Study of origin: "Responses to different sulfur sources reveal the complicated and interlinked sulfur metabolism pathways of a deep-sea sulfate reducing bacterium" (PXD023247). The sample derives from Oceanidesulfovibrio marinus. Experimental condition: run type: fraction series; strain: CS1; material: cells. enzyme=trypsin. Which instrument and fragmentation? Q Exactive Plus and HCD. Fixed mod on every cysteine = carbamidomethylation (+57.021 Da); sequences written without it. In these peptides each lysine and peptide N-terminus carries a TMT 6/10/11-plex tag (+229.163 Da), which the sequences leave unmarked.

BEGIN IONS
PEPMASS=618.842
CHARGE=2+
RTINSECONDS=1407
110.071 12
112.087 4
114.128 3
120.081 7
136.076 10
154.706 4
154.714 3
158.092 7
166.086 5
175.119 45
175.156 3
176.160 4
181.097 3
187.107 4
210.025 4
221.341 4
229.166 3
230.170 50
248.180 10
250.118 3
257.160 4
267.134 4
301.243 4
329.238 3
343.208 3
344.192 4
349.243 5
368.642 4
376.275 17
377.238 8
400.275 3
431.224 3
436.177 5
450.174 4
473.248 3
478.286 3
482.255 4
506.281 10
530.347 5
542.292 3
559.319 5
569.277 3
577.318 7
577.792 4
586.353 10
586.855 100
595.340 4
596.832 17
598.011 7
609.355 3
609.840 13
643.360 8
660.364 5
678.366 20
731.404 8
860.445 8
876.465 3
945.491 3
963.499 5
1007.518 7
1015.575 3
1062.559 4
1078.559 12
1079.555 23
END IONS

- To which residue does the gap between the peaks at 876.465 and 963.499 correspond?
  The distance between the peaks is 87.034, which fits the residue mass of serine (S), 87.032.

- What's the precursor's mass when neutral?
  Subtract 1.00728 from the m/z and multiply the result by 2: 1235.669 Da.

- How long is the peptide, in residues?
  It has 9 residues.

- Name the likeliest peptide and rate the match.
  FEATPTSVR
Reliability: 99%
Alternatives: nothing close

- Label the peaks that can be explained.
  112.087 = imm(R-NH3); 120.081 = imm(F); 158.092 = y1-NH3; 175.119 = y1; 230.170 = tag ion; 257.160 = y2-NH3; 343.208 = y3-H2O; 344.192 = y3-NH3; 349.243 = a1; 377.238 = b1; 478.286 = a2; 506.281 = b2; 542.292 = y5-NH3; 559.319 = y5; 577.318 = b3; 609.840 = precursor-H2O 2+; 660.364 = y6; 678.366 = b4; 731.404 = y7; 860.445 = y8; 876.465 = b6; 945.491 = b7-H2O; 963.499 = b7; 1062.559 = b8

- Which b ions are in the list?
  b1, b2, b3, b4, b6, b7 and b8.

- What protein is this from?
  Malto-oligosyltrehalose synthase (treY, A0ABX6NFD4), residues 911 to 919.

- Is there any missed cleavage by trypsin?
  No.